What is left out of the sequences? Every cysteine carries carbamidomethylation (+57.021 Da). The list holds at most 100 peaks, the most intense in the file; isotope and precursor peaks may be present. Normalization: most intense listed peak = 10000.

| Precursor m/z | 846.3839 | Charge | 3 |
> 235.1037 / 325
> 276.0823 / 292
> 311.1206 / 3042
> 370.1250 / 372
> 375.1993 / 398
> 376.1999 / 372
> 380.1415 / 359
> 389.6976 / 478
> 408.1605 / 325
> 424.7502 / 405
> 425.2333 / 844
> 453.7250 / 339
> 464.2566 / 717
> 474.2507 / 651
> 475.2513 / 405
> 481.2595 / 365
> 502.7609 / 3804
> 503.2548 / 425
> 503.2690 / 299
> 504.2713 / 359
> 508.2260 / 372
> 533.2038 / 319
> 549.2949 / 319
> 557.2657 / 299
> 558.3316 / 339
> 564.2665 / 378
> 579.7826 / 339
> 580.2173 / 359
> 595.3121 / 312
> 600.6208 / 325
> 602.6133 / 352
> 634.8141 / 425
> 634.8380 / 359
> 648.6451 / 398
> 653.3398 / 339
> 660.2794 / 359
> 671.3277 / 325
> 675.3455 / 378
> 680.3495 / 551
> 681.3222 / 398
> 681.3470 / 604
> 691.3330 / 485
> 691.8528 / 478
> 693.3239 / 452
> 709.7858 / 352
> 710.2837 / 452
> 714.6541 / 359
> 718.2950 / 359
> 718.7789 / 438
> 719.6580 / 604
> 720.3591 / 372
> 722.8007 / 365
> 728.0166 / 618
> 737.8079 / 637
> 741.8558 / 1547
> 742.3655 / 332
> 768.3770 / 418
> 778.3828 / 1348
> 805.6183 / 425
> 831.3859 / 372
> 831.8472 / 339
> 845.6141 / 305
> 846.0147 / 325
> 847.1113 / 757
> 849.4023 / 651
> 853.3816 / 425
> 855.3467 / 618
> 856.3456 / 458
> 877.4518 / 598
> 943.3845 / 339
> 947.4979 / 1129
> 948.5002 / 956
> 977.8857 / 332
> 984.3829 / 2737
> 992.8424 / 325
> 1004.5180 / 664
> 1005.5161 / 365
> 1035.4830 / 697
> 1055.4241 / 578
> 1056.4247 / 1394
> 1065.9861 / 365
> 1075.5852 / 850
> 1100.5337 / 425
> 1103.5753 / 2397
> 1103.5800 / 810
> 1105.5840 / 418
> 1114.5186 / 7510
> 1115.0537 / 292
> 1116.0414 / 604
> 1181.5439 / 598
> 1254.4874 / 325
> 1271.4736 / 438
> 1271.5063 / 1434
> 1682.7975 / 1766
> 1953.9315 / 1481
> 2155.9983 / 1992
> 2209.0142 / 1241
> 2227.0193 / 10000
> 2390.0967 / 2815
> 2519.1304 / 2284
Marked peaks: 311.1206 y2+ +YE, 855.3467 y7+, 984.3829 y8+ +E, 1055.4241 y9+ +A, 1271.5063 y11+ +DT, 464.2566 b5+, 680.3495 b7+ +ES, 947.4979 b10+ +PVA, 474.2507 b10++, 1004.5180 b11+ +G, 502.7609 b11++, 1103.5800 b12+ +V, 691.3330 b14++ +YD, 741.8558 b15++ +T, 1682.7975 b17+ +AE, 1953.9315 b19+ +DR, 2155.9983 b21+ +DS, 2227.0193 b22+ +A, 2390.0967 b23+ +Y, 1254.4874 y11-NH3+, 768.3770 b16-H2O++, 2209.0142 b22-H2O+, 1075.5852 a12+, 380.1415 internal YDT, 856.3456 y7+ isotope, 948.5002 b10+ isotope, 1005.5161 b11+ isotope
Best candidate: AALHAESPVAGVYDTAEDRDSAYE - almost certain, 99%
Mods: none | Chemical formula: C108H161N29O42 | Theoretical neutral mass: 2536.1354 Da | Error: -2.2 ppm | Intensity explained: 49% | Bonds covered: 14 of 23 | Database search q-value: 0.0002 | Measured neutral mass: 2536.130 Da | Termini: one end was not made by the enzyme | Order not fixed by the main ion series: A1-A5, E6-S7, P8-A10, D18-R19, D20-S21

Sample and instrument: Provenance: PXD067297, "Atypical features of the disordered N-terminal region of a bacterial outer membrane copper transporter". The biological source of the sample is Caulobacter vibrioides NA1000. Sample conditions: strain: NA1000; medium: PYE. Cleavage enzyme: trypsin. Analysis was carried out on timsTOF Pro.